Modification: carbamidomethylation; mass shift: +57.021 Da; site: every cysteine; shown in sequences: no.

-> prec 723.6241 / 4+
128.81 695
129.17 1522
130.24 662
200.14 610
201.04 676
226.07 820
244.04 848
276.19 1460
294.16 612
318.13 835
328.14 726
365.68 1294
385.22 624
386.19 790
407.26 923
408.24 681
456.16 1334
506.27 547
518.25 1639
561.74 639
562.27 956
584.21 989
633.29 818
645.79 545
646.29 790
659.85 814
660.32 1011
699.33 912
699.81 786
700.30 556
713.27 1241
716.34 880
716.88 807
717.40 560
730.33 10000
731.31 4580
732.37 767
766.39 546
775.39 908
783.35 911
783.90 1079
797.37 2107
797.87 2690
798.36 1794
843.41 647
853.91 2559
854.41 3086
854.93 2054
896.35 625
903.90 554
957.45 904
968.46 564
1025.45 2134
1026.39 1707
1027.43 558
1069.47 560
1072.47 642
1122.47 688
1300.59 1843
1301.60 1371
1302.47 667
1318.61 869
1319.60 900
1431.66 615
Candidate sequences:
- FKPGYLWAAHEPPVLVENLPDDQQK (prob. 90%)
Elemental formula: C135H199N33O38
Theoretical neutral mass: 2890.4654 Da
Precursor error: +0.7 ppm
Matched intensity: 48%
Bond coverage: 9 of 24
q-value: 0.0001
From protein: Glycosyl transferase, group 1 (Tery_2168, Q113C3)
Residues: 1006-1030
Order not shown by the fragments: F1-K2, P3-E11, P12-V14, V16-E17, D22-K25
Peak assignments:
128.81 695 "?"
129.17 1522 "?"
130.24 662 "?"
200.14 610 "?"
201.04 676 "?"
226.07 820 "?"
244.04 848 "?"
276.19 1460 "b2"
294.16 612 "?"
318.13 835 "?"
328.14 726 "?"
365.68 1294 "y6++"
385.22 624 "y3-H2O"
386.19 790 "y3-NH3"
407.26 923 "?"
408.24 681 "?"
456.16 1334 "?"
506.27 547 "?"
518.25 1639 "y4"
561.74 639 "?"
562.27 956 "?"
584.21 989 "?"
633.29 818 "y5"
645.79 545 "b17+++"
646.29 790 "?"
659.85 814 "?"
660.32 1011 "?"
699.33 912 "y12++ or b12++"
699.81 786 "?"
700.30 556 "?"
713.27 1241 "y6-NH3"
716.34 880 "?"
716.88 807 "?"
717.40 560 "?"
730.33 10000 "y6"
731.31 4580 "y6 isotope"
732.37 767 "?"
766.39 546 "?"
775.39 908 "?"
783.35 911 "?"
783.90 1079 "?"
797.37 2107 "?"
797.87 2690 "b14++"
798.36 1794 "?"
843.41 647 "y7"
853.91 2559 "?"
854.41 3086 "b15++"
854.93 2054 "?"
896.35 625 "?"
903.90 554 "?"
957.45 904 "y8"
968.46 564 "?"
1025.45 2134 "b18++"
1026.39 1707 "?"
1027.43 558 "?"
1069.47 560 "y9-NH3"
1072.47 642 "b19-H2O++"
1122.47 688 "?"
1300.59 1843 "b11"
1301.60 1371 "b11 isotope"
1302.47 667 "?"
1318.61 869 "?"
1319.60 900 "?"
1431.66 615 "?"

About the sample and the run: The sample analysed here came from Trichodesmium erythraeum IMS101. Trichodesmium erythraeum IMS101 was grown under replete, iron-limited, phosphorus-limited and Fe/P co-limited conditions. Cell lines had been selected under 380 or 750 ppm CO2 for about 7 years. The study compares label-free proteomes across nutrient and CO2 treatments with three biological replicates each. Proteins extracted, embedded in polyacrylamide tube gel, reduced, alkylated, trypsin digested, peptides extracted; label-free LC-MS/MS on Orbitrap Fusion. Experimental condition: strain: IMS101. Digested with trypsin. The mass spectrometer was Orbitrap Fusion. Fragment masses are of low resolution, good to about 0.5 m/z.